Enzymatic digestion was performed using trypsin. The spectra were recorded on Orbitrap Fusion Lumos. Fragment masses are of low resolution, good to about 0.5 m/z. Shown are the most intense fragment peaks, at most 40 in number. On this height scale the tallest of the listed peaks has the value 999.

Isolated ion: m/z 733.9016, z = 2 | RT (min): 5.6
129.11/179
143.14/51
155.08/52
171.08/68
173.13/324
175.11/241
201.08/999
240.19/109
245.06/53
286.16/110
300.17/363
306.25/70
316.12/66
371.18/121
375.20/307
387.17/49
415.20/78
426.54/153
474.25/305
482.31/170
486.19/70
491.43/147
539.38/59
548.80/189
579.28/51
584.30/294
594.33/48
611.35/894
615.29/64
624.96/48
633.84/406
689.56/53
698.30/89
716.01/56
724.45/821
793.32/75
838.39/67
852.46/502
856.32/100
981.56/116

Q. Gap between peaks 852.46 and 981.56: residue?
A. That is a gap of 129.10, so it matches glutamate (E) (residue mass 129.04).

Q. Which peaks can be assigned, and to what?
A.
y1 +R: 175.11
y3 +TV: 375.20
y4 +V: 474.25
y5 +H: 611.35
y6 +L: 724.45
y7 +K: 852.46
y8 +E: 981.56
y8^2: 491.43
y9^2 +D: 548.80
y10^2 +A: 584.30
y11^2 +V: 633.84
y12^2 +E: 698.30
b2 +AE: 201.08
b3 +V: 300.17
b4 +A: 371.18
b5 +D: 486.19
b6 +E: 615.29
b8 +KL: 856.32
y5-NH3: 594.33
y8-H2O^2: 482.31
y11-H2O^2: 624.96
y12-H2O^2: 689.56
b8-H2O: 838.39
a2: 173.13

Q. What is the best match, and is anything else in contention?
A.
1. AEVADEKLHVTVR (prob. 0.99)

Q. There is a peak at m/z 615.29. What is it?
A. m/z 615.29 is due to b6, that is, the first 6 residues (AEVADE), charge 1+.